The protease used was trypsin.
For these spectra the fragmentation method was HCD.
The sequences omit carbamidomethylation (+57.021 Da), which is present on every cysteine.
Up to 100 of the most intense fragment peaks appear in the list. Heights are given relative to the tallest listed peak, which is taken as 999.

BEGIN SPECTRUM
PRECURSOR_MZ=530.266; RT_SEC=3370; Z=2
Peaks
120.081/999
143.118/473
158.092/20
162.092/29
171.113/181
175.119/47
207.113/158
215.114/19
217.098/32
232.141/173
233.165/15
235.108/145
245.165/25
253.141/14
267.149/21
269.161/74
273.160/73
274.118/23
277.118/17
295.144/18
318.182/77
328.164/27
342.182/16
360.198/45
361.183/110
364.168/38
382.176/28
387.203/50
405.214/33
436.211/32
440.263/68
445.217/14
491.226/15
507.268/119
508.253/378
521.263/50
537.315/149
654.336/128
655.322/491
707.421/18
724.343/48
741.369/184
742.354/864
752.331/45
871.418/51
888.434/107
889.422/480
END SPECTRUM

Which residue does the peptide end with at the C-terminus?
R, arginine.

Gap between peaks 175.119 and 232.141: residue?
The spacing comes out at 57.022. That corresponds to glycine (G), residue mass 57.021.

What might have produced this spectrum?
1. GLFSFFQ[Deamidated]GR: 0.99

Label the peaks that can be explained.
120.081,imm(F)
143.118,a2
158.092,y1-NH3
171.113,b2
175.119,y1
207.113,internal FS-CO
215.114,y2-NH3
217.098,internal FS-H2O
232.141,y2
235.108,internal FS
267.149,internal FF-CO
277.118,internal FQ[Deamidated]
295.144,internal FF
318.182,b3
328.164,y5++
361.183,y3
364.168,internal FSF-H2O
382.176,internal FSF
387.203,b4-H2O
405.214,b4
436.211,y7-H2O++
445.217,y7++
491.226,y4-NH3
508.253,y4
521.263,parent-H2O++
655.322,y5
724.343,y6-H2O
742.354,y6
871.418,y7-H2O
889.422,y7

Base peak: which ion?
m/z 120.081, ion imm(F), the immonium ion of phenylalanine.

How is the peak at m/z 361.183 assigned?
Peak at m/z 361.183, assigned y3: the last 3 residues (QGR), charge 1+.